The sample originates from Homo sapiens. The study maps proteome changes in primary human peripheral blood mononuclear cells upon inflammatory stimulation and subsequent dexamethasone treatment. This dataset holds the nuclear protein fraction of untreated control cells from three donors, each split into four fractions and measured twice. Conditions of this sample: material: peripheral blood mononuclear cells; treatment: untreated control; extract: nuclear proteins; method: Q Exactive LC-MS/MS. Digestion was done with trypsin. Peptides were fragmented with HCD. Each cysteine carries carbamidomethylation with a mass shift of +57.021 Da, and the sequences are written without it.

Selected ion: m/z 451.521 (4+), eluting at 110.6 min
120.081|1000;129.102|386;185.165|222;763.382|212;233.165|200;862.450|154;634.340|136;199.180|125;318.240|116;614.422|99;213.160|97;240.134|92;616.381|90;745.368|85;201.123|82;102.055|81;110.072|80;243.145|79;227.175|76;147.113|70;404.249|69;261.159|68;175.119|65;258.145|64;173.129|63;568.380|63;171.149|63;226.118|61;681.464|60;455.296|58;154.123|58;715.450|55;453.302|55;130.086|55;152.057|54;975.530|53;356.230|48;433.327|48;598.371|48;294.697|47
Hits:
* FLNKLVILVETEKEK | 99%
Modifications: none
Elemental formula: C84H143N19O24
Bonds covered: 9 of 14
Measured neutral mass: 1802.055 Da
Peak labels:
120.081|1000 <Imm-F>;129.102|386 <y(1)-H2O>;185.165|222 <int LV-CO>;763.382|212 <y(6)>;233.165|200 <a(2)>;862.450|154 <y(7)>;634.340|136 <y(5)>;199.180|125 <int IL-CO>;318.240|116 <?>;614.422|99 <?>;213.160|97 <int LV>;240.134|92 <?>;616.381|90 <b(5)>;745.368|85 <y(6)-H2O>;201.123|82 <?>;102.055|81 <Imm-E>;110.072|80 <?>;243.145|79 <int NK>;227.175|76 <int IL>;147.113|70 <y(1)>;404.249|69 <y(3)>;261.159|68 <b(2)>;175.119|65 <?>;258.145|64 <y(2)-H2O>;173.129|63 <?>;568.380|63 <?>;171.149|63 <?>;226.118|61 <?>;681.464|60 <?>;455.296|58 <int NKLV>;154.123|58 <?>;715.450|55 <b(6)>;453.302|55 <?>;130.086|55 <y(1)-NH3>;152.057|54 <?>;975.530|53 <y(8)>;356.230|48 <int LNK>;433.327|48 <?>;598.371|48 <b(5)-H2O>;294.697|47 <?>